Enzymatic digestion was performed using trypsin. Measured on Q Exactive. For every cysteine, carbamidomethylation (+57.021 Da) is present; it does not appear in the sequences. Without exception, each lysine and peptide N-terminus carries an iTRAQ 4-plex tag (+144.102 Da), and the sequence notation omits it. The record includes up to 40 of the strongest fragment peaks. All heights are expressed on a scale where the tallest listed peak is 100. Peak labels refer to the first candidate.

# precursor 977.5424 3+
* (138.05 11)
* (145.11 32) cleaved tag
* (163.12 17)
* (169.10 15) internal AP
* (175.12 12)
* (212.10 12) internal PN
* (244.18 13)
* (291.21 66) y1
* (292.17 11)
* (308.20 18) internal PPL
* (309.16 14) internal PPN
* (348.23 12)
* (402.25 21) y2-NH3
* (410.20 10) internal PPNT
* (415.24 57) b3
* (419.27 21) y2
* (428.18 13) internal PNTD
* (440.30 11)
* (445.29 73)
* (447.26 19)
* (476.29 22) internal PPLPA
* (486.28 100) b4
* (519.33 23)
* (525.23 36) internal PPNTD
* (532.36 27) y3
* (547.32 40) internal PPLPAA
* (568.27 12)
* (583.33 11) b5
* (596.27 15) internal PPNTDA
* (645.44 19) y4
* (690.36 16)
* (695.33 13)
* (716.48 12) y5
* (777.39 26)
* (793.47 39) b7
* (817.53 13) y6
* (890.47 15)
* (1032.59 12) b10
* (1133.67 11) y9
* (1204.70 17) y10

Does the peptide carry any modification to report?
No.

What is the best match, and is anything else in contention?
AAQAPPLPAAPPNTDAVASTQTALLQK
Confidence: 99%
Alternatives: none